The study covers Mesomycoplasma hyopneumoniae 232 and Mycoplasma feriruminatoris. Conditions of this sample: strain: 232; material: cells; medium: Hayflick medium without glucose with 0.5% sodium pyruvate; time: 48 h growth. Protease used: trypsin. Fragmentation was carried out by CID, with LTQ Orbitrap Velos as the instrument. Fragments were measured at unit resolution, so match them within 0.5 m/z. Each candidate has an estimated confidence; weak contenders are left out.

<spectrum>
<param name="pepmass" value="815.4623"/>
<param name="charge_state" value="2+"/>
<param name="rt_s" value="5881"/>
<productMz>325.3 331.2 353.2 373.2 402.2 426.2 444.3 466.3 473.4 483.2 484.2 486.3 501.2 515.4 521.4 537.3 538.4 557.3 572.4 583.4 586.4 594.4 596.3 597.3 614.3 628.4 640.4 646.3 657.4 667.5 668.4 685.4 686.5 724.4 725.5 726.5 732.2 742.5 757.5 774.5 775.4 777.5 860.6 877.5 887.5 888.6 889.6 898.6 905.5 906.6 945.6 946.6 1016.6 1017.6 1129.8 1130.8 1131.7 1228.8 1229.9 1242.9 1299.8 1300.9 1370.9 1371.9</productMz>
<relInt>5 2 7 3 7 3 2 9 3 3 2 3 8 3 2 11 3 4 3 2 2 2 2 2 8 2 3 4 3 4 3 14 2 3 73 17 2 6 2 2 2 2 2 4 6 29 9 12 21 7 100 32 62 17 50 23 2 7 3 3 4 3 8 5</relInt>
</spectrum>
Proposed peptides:
- MQAGILAGYPLINLR | firm
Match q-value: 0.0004
Peaks accounted for:
* 402.2 = y3
* 515.4 = y4
* 628.4 = y5
* 725.5 = y6
* 888.6 = y7
* 945.6 = y8
* 1016.6 = y9
* 1129.8 = y10
* 1242.9 = y11
* 1299.8 = y12
* 1370.9 = y13
* 331.2 = b3
* 501.2 = b5
* 614.3 = b6
* 685.4 = b7
* 742.5 = b8
* 905.5 = b9
* 1228.8 = b12
* 483.2 = b5-H2O
* 596.3 = b6-H2O
* 597.3 = b6-NH3
* 667.5 = b7-H2O
* 724.4 = b8-H2O
* 887.5 = b9-H2O
* 586.4 = a6
* 657.4 = a7
* 877.5 = a9
* 686.5 = b7 isotope
* 726.5 = y6 isotope
* 889.6 = y7 isotope
* 906.6 = b9 isotope
* 946.6 = y8 isotope
* 1017.6 = y9 isotope
* 1130.8 = y10 isotope
* 1229.9 = b12 isotope
* 1300.9 = y12 isotope
* 1371.9 = y13 isotope